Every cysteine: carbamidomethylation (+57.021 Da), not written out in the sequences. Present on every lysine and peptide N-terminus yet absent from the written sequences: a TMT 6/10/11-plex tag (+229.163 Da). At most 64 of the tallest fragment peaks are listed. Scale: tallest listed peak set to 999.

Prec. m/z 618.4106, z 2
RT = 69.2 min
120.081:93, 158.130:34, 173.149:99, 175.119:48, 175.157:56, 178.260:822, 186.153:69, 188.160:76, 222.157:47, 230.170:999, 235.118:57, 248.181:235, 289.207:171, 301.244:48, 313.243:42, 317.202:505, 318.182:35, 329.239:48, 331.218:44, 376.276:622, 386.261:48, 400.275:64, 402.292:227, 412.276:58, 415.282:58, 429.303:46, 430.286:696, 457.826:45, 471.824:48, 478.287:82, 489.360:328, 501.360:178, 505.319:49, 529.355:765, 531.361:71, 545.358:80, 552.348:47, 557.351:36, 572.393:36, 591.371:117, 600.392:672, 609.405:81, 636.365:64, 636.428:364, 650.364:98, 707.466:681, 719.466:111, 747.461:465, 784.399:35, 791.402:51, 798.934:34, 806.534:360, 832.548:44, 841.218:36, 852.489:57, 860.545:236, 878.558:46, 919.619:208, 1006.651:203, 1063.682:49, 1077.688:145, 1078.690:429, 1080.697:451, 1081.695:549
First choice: SLVAFLK (prob. 99%)
Modified residues: only the fixed ones; Chemical formula: C54[13C]8H104N10[15N]2O13; Error: +0.9 ppm; Bond coverage: 6 of 6; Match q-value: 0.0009; Residues whose order the peaks leave open: none
Annotation: 120.08 (immonium F) | 230.17 (cleaved tag) | 289.21 (a1) | 317.20 (b1) | 318.18 (internal VAF) | 376.28 (y1) | 402.29 (a2) | 412.28 (b2-H2O) | 430.29 (b2) | 489.36 (y2) | 501.36 (a3) | 529.36 (b3) | 572.39 (a4) | 600.39 (b4) | 609.41 (p-H2O++) | 636.43 (y3) | 707.47 (y4) | 719.47 (a5) | 747.46 (b5) | 806.53 (y5) | 832.55 (a6) | 860.55 (b6) | 919.62 (y6)

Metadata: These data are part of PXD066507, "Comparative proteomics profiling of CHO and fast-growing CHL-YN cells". The analysed material came from Cricetulus griseus. Experimental condition: tmt channels: CHO-K1-IgG cells, CHL-YN-IgG cells, lung tissue (triplicates); fraction: 23. Proteins were subjected to digestion with trypsin. The mass spectrometer used was Orbitrap Fusion Lumos, with HCD as the fragmentation method.